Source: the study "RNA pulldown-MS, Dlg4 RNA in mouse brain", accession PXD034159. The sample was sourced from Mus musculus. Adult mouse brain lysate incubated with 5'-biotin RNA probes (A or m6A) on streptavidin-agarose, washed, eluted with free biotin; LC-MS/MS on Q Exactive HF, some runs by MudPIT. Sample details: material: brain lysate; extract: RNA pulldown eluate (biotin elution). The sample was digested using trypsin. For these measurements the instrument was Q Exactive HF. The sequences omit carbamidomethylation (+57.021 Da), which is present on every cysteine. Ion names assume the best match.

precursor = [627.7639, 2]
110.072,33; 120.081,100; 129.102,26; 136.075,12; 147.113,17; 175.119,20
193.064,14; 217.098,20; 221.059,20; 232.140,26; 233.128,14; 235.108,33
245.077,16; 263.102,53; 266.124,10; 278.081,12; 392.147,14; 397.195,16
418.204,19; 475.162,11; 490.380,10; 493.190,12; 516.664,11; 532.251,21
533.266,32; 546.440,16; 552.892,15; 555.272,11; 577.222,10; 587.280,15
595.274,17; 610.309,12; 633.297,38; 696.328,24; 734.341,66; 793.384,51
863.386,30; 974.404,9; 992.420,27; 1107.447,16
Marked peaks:
mz,ion
175.119,y1 +R
232.140,y2 +G
418.204,y4 +GE
532.251,y5 +N
633.297,y6 +T
734.341,y7 +T
863.386,y8 +E
992.420,y9 +E
1107.447,y10 +D
263.102,b2 +FD
392.147,b3 +E
235.108,a2
245.077,int DE
120.081,immonium F
What it could be: {"FDEETTNGEGR": "near certain"}
Precursor error: -2.2 ppm | Backbone bonds with an ion: 9 of 10 | Source protein: Tropomodulin-2 (Tmod2, Q9JKK7) | Protein positions: 149-159 | Species: Mus musculus | Residues the ladder does not order: G8-E9